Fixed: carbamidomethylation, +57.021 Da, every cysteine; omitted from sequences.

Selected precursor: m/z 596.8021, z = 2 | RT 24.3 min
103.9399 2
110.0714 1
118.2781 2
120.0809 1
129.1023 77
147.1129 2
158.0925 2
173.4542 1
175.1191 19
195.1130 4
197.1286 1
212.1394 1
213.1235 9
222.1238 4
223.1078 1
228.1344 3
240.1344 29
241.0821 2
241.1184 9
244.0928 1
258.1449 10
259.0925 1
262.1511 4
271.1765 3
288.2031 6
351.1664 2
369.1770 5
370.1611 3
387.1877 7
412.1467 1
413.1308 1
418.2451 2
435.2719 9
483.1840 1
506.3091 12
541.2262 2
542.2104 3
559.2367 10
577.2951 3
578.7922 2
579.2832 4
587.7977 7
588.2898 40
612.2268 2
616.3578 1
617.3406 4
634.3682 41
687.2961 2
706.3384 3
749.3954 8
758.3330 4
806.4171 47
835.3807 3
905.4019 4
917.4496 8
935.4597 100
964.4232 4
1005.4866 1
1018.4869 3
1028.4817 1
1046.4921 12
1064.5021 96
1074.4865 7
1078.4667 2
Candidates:
1) KEEGDQAFLR (0.99)
Modifications: none | Elemental formula: C51H81N15O18 | Precursor mass error: +1.0 ppm | Matched intensity: 77% | Bonds covered: 9 of 9
Peak labels:
120.0809 F immonium
158.0925 y1-NH3
175.1191 y1
240.1344 b2-H2O
241.0821 int(EE-H2O)
241.1184 b2-NH3
244.0928 int(DQ)
258.1449 b2
259.0925 int(EE)
271.1765 y2-NH3
288.2031 y2
369.1770 b3-H2O
370.1611 b3-NH3
387.1877 b3
418.2451 y3-NH3
435.2719 y3
506.3091 y4
541.2262 b5-H2O
542.2104 b5-NH3
559.2367 b5
587.7977 precursor-H2O²⁺
588.2898 precursor-NH3²⁺
617.3406 y5-NH3
634.3682 y5
687.2961 b6
749.3954 y6
758.3330 b7
806.4171 y7
905.4019 b8
917.4496 y8-H2O
935.4597 y8
1018.4869 b9
1046.4921 y9-H2O
1064.5021 y9

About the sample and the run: The study's record names Sulfurospirillum multivorans and Sulfurospirillum cavolei NBRC 109482. Proteomics of Sulfurospirillum multivorans and Sulfurospirillum cavolei to study fermentative hydrogen production. Cells were grown on pyruvate alone (fermentation) or pyruvate with fumarate as electron acceptor (respiration), and their proteomes were compared to identify the hydrogenase and enzymes involved in fermentation. Conditions of this sample: material: cells; extract: crude extract, short SDS gel cleanup. Enzymatic digestion was performed using trypsin. Mass spectrometer: Orbitrap Fusion. Fragmentation method: HCD.